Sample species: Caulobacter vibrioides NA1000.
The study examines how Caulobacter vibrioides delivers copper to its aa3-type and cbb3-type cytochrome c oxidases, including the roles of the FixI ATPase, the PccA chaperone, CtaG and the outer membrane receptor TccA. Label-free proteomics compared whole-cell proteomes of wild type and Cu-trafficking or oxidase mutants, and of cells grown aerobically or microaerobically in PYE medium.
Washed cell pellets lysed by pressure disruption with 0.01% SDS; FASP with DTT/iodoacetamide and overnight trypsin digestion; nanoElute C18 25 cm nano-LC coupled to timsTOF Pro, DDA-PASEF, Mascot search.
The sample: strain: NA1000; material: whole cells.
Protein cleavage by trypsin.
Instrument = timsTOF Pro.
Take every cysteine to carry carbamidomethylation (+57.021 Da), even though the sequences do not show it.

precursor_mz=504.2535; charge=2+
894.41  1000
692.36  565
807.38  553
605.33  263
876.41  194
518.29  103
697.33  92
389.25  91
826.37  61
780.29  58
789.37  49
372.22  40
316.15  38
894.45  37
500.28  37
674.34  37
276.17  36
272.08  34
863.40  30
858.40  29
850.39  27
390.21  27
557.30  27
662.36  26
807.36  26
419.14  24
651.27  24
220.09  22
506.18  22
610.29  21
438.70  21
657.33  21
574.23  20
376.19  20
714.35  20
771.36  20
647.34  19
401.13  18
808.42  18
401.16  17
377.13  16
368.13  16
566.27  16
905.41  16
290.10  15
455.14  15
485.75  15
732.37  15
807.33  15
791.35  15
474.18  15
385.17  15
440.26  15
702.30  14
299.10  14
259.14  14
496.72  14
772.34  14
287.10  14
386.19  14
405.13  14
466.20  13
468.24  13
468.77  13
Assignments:
ion	m/z
y2-NH3	259.14
y2	276.17
b3	316.15
y3-NH3	372.22
int SDSS	377.13
b4-H2O	385.17
y3	389.25
int DSSE	419.14
y8-H2O²⁺	438.70
y4-H2O	500.28
y4	518.29
y5	605.33
y6-H2O	674.34
y6	692.36
y7-H2O	789.37
y7	807.38
y8-H2O	876.41
y8	894.41
Matches:
  ISDSSELTR - 0.99
Modified residues: none
Elemental formula: C40H70N12O18
Error: -0.7 ppm
Share of listed intensity explained: 75%
Cleavages seen: 7 of 8
Protein: DegP/HtrA-family serine protease (CCNA_02846, A0A0H3CA51)
Species: Caulobacter vibrioides
Observed mass: 1006.492 Da